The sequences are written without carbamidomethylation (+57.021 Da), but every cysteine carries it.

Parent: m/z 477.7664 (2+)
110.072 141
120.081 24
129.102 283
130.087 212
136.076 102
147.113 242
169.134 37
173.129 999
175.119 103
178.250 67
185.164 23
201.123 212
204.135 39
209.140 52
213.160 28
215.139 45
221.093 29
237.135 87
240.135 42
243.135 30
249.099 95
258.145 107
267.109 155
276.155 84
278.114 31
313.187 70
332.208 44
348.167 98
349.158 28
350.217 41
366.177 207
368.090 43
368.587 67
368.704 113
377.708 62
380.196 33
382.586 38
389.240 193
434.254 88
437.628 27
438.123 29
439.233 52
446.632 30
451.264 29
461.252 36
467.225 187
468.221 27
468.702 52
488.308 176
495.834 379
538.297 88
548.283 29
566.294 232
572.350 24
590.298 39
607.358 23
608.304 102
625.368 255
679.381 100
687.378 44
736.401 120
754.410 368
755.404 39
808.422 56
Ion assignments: 110.072 -> immonium H | 129.102 -> y1-18 | 130.087 -> y1-17 | 147.113 -> y1 | 173.129 -> a2 | 185.164 -> int VL-28 | 201.123 -> b2 | 209.140 -> int HV-28 | 213.160 -> int VL | 215.139 -> int LE-28 | 237.135 -> int HV | 243.135 -> int LE | 249.099 -> int EH-18 | 258.145 -> y2-18 | 267.109 -> int EH | 276.155 -> y2 | 313.187 -> y5^2+ | 348.167 -> int EHV-18 | 350.217 -> int HVL | 366.177 -> int EHV | 368.704 -> y6-18^2+ | 377.708 -> y6^2+ | 380.196 -> int LEH | 389.240 -> y3 | 434.254 -> y7^2+ | 439.233 -> a4 | 467.225 -> b4 | 488.308 -> y4 | 538.297 -> a5 | 548.283 -> b5-18 | 566.294 -> b5 | 607.358 -> y5-18 | 625.368 -> y5 | 679.381 -> b6 | 736.401 -> y6-18 | 754.410 -> y6 | 808.422 -> b7
Rank 1: SLEHVLEK (prob. 99%)
Modified residues: none
Theoretical neutral mass: 953.5182 Da
Precursor error: +0.1 ppm
Intensity explained: 78%
Bonds covered: 7 of 7
Precursor neutral mass: 953.518 Da

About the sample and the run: Taxon: Moorella thermoacetica ATCC 39073. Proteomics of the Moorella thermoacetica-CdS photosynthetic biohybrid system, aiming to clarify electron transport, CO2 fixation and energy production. For digestion, trypsin was used. Instrument = Orbitrap Fusion Lumos; fragmentation = HCD.